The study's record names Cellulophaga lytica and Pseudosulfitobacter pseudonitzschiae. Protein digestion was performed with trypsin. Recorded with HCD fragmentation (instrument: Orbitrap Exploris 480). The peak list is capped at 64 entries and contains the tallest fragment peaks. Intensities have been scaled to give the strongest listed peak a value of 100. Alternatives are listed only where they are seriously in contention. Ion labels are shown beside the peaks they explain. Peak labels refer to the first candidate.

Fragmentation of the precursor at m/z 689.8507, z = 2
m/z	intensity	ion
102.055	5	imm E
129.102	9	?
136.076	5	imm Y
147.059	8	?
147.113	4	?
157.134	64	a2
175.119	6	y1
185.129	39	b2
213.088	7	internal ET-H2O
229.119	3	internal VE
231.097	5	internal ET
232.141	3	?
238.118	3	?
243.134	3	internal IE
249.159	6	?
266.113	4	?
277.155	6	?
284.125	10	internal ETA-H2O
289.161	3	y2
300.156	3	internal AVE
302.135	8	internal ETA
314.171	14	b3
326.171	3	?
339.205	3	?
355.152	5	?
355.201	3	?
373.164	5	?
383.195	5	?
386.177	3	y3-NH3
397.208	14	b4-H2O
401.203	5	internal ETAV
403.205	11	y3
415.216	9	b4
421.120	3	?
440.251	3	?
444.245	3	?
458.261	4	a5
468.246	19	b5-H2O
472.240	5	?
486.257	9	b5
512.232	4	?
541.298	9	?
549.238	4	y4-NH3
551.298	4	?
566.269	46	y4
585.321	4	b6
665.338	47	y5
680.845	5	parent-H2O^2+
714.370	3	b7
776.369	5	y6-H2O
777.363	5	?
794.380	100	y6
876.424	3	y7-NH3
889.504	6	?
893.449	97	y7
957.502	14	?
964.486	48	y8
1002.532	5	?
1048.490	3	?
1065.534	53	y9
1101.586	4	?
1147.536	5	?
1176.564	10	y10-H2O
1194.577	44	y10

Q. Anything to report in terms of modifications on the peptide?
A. No, there is none to report.

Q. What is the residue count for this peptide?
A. 12 residues in total.

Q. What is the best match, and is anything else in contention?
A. AIETAVEVYNNR
Match probability: 99%
Other contenders: nothing close

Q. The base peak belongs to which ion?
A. The peak at m/z 794.380 comes from y6, that is, the last 6 residues (EVYNNR), charge 1+.

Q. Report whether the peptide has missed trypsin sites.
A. The peptide contains none.

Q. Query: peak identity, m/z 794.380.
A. The ion observed at m/z 794.380 is y6. It represents the last 6 residues (EVYNNR), charge 1+.

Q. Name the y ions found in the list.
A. y1, y2, y3, y4, y5, y6, y7, y8, y9 and y10.